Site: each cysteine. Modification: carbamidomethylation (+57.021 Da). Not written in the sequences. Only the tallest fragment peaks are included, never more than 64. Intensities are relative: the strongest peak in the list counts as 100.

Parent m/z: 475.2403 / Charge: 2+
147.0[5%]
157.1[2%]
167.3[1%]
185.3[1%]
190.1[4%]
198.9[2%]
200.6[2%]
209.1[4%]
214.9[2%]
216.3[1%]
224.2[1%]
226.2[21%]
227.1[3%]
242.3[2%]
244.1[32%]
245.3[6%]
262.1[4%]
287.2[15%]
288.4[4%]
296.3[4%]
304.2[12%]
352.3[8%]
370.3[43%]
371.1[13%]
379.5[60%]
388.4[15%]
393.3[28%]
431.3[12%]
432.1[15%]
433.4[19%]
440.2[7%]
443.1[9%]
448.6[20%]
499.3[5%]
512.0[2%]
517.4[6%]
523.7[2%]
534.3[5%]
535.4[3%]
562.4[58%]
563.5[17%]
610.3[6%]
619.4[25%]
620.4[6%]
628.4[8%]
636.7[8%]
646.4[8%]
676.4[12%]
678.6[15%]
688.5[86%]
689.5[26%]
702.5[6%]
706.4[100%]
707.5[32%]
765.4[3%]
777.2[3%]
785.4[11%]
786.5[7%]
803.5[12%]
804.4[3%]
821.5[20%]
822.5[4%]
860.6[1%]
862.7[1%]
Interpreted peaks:
mz,ion
147.0,y1 +K
244.1,y2 +P
388.4,y4 +GS
517.4,y5 +Q(deam)
646.4,y6 +E
304.2,b2 +FR
433.4,b3 +E
562.4,b4 +Q(deam)
619.4,b5 +G
706.4,b6 +S
803.5,b7 +P
226.2,y2-H2O
499.3,y5-H2O
628.4,y6-H2O
287.2,b2-NH3
688.5,b6-H2O
534.3,a4
785.4,b7-H2O or y7-NH3
563.5,b4 isotope
620.4,b5 isotope
689.5,b6-H2O isotope
707.5,b6 isotope
804.4,b7 isotope
First choice: FREQ(deam)GSPK [0.99]
Elemental formula: C41H64N12O14
Calculated monoisotopic mass: 948.4665 Da
Backbone bonds with an ion: 6 of 7
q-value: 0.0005
From protein: Ribosome hibernation promotion factor (yvyD, P28368)
Organism: Bacillus subtilis
Measured neutral mass: 948.466 Da
Residues the ladder does not order: F1-R2

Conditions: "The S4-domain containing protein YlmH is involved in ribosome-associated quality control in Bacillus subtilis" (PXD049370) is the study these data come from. Sample organism: Bacillus subtilis subsp. subtilis str. 168. Sample details: strain: 168; material: cells; medium: LB; extract: anti-FLAG affinity pull-down, in-gel tryptic digest. Proteins were subjected to digestion with trypsin. Acquired on Q Exactive Plus. Expect fragment mass errors of up to 0.5 m/z.